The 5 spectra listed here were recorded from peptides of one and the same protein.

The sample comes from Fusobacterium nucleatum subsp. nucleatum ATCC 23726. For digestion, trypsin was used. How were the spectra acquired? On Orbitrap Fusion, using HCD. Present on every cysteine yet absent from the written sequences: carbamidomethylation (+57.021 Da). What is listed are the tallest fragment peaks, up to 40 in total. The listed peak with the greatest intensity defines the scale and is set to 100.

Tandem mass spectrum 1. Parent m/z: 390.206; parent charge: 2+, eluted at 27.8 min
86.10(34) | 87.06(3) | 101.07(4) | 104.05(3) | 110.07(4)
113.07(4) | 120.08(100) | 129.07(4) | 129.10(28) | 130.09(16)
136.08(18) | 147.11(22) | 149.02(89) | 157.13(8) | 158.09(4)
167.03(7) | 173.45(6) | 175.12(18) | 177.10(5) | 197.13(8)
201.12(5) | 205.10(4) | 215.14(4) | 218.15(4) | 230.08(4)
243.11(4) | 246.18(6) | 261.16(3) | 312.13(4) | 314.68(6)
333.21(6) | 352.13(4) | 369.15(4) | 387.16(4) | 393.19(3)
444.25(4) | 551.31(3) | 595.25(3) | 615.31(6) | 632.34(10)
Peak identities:
m/z 147.11: y1 +K
m/z 246.18: y2 +V
m/z 333.21: y3 +S
m/z 632.34: y6 +GNQ
m/z 205.10: b2 +FG
m/z 129.10: y1-H2O
m/z 130.09: y1-NH3
m/z 444.25: y4-NH3
m/z 615.31: y6-NH3
m/z 177.10: a2
m/z 387.16: int. GNQS
m/z 87.06: immonium N
m/z 101.07: immonium Q
m/z 120.08: immonium F
Potential peptides:
#1 FGNQSVK	99%

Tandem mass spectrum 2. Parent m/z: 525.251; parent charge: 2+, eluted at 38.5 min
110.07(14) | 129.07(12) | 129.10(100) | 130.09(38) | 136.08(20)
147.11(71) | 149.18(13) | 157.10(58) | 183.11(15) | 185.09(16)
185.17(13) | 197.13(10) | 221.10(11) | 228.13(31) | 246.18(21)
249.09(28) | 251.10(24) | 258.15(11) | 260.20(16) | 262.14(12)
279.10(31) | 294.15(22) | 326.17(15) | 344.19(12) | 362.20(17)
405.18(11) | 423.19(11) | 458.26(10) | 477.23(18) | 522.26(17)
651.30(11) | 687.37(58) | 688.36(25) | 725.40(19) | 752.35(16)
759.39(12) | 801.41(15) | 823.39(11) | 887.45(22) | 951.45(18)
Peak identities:
m/z 147.11: y1 +K
m/z 362.20: y3 +SQ
m/z 477.23: y4 +D
m/z 687.37: y6 +PL
m/z 344.19: y6++
m/z 801.41: y7 +N
m/z 249.09: b2 +M[Oxidation]T
m/z 129.10: y1-H2O
m/z 130.09: y1-NH3
m/z 258.15: y2-NH3
m/z 185.09: b2-CH4SO
m/z 221.10: a2
m/z 326.17: int. PLD
Potential peptides:
#1 M[Oxidation]TNPLDSQK	99%
Looks chimeric with: VGAATEVEM[Oxidation]K, charge 2, m/z 525.76; its peaks: b2 157.10, b3 228.13, y2 294.15, y3 423.19, y4 522.26, y5 651.30, y6 752.35, y7 823.39, y9 951.45

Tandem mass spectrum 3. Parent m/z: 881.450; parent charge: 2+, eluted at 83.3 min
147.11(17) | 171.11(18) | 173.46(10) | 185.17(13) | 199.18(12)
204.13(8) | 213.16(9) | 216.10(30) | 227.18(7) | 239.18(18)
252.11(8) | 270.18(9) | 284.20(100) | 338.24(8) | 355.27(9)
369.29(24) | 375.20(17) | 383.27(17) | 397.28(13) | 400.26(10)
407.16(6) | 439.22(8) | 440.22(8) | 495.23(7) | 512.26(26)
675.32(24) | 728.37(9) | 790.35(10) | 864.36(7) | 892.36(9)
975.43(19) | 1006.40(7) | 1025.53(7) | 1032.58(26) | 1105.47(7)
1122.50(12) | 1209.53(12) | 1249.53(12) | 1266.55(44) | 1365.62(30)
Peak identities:
m/z 147.11: y1 +K
m/z 375.20: y3 +NN
m/z 512.26: y4 +H
m/z 675.32: y5 +Y
m/z 790.35: y6 +D
m/z 975.43: y8 +GQ
m/z 1122.50: y9 +F
m/z 1209.53: y10 +S
m/z 1266.55: y11 +G
m/z 1365.62: y12 +V
m/z 171.11: b2 +IG
m/z 284.20: b3 +L
m/z 397.28: b4 +I
m/z 495.23: y4-NH3
m/z 1105.47: y9-NH3
m/z 1249.53: y11-NH3
m/z 369.29: a4
m/z 185.17: int. IV-CO
m/z 199.18: int. LI-CO
m/z 213.16: int. IV
m/z 227.18: int. LI
m/z 252.11: int. HN
m/z 270.18: int. IVG
m/z 383.27: int. GLIV
m/z 407.16: int. QDY
Potential peptides:
#1 IGLIVGSFGQDYHNNK	99%

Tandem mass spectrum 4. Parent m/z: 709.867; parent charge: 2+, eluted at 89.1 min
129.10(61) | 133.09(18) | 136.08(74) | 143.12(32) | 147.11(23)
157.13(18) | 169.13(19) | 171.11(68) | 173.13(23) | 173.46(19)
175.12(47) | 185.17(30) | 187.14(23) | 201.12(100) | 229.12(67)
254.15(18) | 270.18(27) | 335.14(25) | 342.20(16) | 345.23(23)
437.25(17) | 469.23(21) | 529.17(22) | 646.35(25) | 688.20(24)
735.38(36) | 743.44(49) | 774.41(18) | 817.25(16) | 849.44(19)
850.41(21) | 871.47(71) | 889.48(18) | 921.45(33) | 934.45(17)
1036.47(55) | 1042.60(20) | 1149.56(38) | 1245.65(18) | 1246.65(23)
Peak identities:
m/z 175.12: y1 +R
m/z 345.23: y3 +AV
m/z 735.38: y6 +FQD
m/z 850.41: y7 +D
m/z 921.45: y8 +A
m/z 1036.47: y9 +D
m/z 1149.56: y10 +L
m/z 171.11: b2 +VA
m/z 270.18: b3 +V
m/z 143.12: a2
Potential peptides:
#1 VAVLDADFQDAVR	99%

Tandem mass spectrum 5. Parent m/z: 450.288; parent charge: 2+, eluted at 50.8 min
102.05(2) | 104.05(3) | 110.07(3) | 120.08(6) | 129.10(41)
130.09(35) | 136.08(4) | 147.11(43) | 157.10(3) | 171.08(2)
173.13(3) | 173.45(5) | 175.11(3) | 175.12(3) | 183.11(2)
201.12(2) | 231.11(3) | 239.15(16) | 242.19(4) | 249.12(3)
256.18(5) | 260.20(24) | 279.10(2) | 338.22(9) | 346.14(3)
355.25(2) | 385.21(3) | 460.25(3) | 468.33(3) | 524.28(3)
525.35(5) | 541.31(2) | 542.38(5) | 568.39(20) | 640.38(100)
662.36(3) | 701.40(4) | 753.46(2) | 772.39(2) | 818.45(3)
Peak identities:
m/z 147.11: y1 +K
m/z 260.20: y2 +I
m/z 256.18: b2 +VR
m/z 355.25: b3 +V
m/z 468.33: b4 +L
m/z 525.35: b5 +G
m/z 640.38: b6 +D
m/z 753.46: b7 +I
m/z 129.10: y1-H2O
m/z 130.09: y1-NH3
m/z 242.19: y2-H2O
m/z 239.15: b2-NH3
m/z 338.22: b3-NH3
m/z 385.21: int. VLGD
Potential peptides:
#1 VRVLGDIK	99%

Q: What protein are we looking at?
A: Peptidase S8/S53 domain-containing protein (HMPREF0397_0469, D5RB84).

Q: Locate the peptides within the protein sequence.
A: MTNPLDSQK (94-102), VAVLDADFQDAVR (149-161), IGLIVGSFGQDYHNNK (233-248), FGNQSVK (271-277), VRVLGDIK (648-655).

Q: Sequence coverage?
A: They cover 53 of 700 residues (8%).